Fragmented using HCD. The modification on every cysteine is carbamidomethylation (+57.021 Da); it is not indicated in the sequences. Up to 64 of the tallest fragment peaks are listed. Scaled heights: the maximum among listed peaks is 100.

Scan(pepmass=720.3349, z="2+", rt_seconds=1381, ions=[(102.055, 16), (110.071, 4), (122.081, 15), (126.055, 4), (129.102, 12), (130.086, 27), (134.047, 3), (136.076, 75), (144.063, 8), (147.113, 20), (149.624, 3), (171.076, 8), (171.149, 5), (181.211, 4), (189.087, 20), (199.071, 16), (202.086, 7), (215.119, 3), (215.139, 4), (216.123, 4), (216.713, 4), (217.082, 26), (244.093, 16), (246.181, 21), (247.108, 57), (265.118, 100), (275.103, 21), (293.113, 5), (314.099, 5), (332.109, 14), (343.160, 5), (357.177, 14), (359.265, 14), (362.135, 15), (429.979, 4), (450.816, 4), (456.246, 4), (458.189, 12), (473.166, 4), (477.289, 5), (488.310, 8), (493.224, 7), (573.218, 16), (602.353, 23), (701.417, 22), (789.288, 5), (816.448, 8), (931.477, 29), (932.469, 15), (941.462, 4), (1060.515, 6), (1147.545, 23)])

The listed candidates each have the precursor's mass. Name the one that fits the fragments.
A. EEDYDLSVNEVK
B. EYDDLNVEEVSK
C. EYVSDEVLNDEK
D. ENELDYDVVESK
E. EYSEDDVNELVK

Pick E, EYSEDDVNELVK. b and y ions matched: 2 for A, 3 for B, 3 for C, 2 for D and 11 for E.

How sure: 90%
What each peak is:
a_2: 265.118
immonium Y: 136.076
y_8: 931.477
y_1-NH3: 130.086
internal-SE: 217.082
y_10: 1147.545
y_5: 602.353
y_6: 701.417
b_2-H2O: 275.103
y_2: 246.181
internal-SE-CO: 189.087
y_1: 147.113
internal-SE-H2O: 199.071
a_1: 102.055
internal-NE: 244.093
b_3-H2O: 362.135
internal-SED: 332.109
internal-NEL: 357.177
y_3: 359.265
internal-DVNE: 458.189
y_1-H2O: 129.102
y_7: 816.448
y_4: 488.310
y_9: 1060.515
internal-VNE: 343.160
b_2: 293.113
internal-SED-H2O: 314.099
internal-VNEL: 456.246